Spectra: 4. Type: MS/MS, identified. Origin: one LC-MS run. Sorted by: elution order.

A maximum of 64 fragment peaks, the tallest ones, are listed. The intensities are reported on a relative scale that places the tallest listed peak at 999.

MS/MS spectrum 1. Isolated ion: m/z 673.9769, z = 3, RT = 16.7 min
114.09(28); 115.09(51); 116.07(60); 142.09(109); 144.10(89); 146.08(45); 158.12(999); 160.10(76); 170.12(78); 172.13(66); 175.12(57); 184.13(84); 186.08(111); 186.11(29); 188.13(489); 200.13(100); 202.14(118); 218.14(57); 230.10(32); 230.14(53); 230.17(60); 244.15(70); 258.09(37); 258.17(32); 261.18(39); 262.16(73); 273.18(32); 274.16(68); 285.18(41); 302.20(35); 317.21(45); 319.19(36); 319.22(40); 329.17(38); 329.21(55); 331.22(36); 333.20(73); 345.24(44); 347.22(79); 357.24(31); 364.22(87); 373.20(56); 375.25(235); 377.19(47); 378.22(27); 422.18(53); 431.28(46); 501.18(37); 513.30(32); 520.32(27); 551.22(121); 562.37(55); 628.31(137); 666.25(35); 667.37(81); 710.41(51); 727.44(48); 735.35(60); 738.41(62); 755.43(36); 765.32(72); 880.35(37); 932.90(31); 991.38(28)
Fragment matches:
628.31  b10++
551.22  y4
667.37  b5-NH3
765.32  y6
738.41  b6-NH3
230.17  intact tag
735.35  b12++
175.12  y1
422.18  y3
727.44  a6
317.21  b1
880.35  y7
755.43  b6
666.25  y5
513.30  b3-NH3
991.38  y8-NH3
378.22  b6++
Top candidate: (+229.16)-SRGPGAPC(+57.02)QDVDEC(+57.02)SR
ID confidence: confident, 99%

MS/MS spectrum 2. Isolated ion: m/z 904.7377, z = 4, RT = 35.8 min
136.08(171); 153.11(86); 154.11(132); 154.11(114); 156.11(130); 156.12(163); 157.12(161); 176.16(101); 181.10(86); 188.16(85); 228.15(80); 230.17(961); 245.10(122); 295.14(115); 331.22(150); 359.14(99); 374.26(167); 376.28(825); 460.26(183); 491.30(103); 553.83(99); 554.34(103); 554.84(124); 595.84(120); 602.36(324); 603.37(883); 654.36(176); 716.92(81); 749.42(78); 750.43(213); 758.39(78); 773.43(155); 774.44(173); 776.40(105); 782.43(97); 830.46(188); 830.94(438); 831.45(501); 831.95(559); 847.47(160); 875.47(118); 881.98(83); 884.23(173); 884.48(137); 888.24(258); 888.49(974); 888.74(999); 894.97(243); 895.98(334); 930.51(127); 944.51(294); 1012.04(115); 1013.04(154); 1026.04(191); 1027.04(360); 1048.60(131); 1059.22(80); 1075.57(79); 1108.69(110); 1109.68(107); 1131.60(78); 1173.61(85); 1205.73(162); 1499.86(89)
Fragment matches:
888.74  prec-CH4SO++++
230.17  intact tag
603.37  y6++
376.28  y1
831.95  b12++
1027.04  b15++
895.98  b13++
750.43  y9-CH4SO++
1026.04  y13-H2O++
830.46  PPK(+229.16)YD internal
460.26  b2
654.36  y3
774.44  b11++
136.08  Y immonium
1205.73  y6
847.47  a7
773.43  y9-H2O++
331.22  b1
554.84  y5++
875.47  b7
776.40  b6
491.30  y2
359.14  PM(+15.99)N internal
782.43  y9++
1499.86  y9-CH4SO
716.92  b10++
1075.57  b9
758.39  b6-H2O
Top candidate: (+229.16)-TEGGTTVTVK(+229.16)DDQVYPM(+15.99)NPPK(+229.16)YDK(+229.16)
ID confidence: confident, 99%

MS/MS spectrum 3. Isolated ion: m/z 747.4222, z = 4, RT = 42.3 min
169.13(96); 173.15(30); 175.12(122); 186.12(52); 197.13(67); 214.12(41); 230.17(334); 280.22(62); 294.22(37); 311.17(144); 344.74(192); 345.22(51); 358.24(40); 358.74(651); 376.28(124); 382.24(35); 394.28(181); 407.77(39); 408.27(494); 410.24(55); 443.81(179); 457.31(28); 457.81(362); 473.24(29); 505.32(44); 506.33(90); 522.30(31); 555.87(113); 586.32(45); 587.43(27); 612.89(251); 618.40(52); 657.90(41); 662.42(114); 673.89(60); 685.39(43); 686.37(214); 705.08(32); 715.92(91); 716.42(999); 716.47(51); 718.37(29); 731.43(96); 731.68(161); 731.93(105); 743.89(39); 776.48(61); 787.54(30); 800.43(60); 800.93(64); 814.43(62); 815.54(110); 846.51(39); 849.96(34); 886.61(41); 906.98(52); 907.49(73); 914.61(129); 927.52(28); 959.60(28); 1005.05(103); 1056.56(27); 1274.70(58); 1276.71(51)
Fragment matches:
358.74  b2++
408.27  b3++
457.81  b4++
230.17  intact tag
612.89  b7++
686.37  y10-CH4SO++
731.68  prec-CH4SO++++ iso1
311.17  PVN internal
914.61  b4
175.12  y1
662.42  b8++
555.87  b6++
815.54  b3
731.93  prec-CH4SO++++ iso2
731.43  prec-CH4SO++++
506.33  b5++
776.48  b10++
410.24  VPVN internal
345.22  y3
716.47  b2
886.61  a4
294.22  b1++
787.54  a3
718.37  y10++
587.43  b1
Top candidate: (+229.16)-K(+229.16)EVVPVNVLDAQEEM(+15.99)K(+229.16)EVAR
ID confidence: probable, 90%

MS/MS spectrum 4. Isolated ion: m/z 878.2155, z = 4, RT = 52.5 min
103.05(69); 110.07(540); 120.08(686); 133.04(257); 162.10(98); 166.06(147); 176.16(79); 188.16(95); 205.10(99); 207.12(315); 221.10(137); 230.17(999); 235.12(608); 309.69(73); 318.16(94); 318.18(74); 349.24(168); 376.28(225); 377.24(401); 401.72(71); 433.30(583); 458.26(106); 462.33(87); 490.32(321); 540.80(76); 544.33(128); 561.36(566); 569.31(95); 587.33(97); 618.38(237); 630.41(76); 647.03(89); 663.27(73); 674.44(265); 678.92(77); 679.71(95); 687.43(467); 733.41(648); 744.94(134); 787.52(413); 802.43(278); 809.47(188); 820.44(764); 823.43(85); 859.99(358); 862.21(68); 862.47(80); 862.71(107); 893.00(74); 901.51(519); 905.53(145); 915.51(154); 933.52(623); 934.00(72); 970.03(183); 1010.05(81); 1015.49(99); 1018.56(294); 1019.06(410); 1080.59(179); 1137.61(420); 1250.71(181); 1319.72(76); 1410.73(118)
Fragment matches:
230.17  intact tag
820.44  b5
120.08  F immonium
733.41  b4
933.52  b6
235.12  PH internal
433.30  y2
561.36  y3
110.07  H immonium
687.43  y8++
1137.61  b8
787.52  y5
377.24  b1
859.99  y11++
490.32  b2
207.12  PH-CO internal
802.43  b5-H2O
674.44  y4
133.04  C(cam) immonium
618.38  b3
376.28  y1
809.47  y10++
1250.71  b9
1080.59  b7
349.24  a1
915.51  b6-H2O
905.53  a6
744.94  y9++
544.33  y3-NH3
1410.73  b10
862.71  prec-CH4SO++++ iso2
205.10  FG internal
587.33  DNK(+229.16) internal
462.33  a2
862.47  prec-CH4SO++++ iso1
678.92  y8-NH3++
630.41  y7++
318.18  IFG internal
862.21  prec-CH4SO++++
Top candidate: (+229.16)-FIQDSIFGLC(+57.02)PHM(+15.99)TEDNK(+229.16)DLIQGK(+229.16)
ID confidence: confident, 99%

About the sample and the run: Taxonomy: Mus musculus. Conditions of this sample: strain: C57BL/6 background; material: tibialis anterior muscle; health: mixed: healthy and Duchenne muscular dystrophy models; multiplexed genotypes: wild type, mdx, mdx52 (3 mice each); fraction: IEF fraction 59. Proteins were digested with trypsin. For these measurements the instrument was Q Exactive and fragmentation was done by HCD.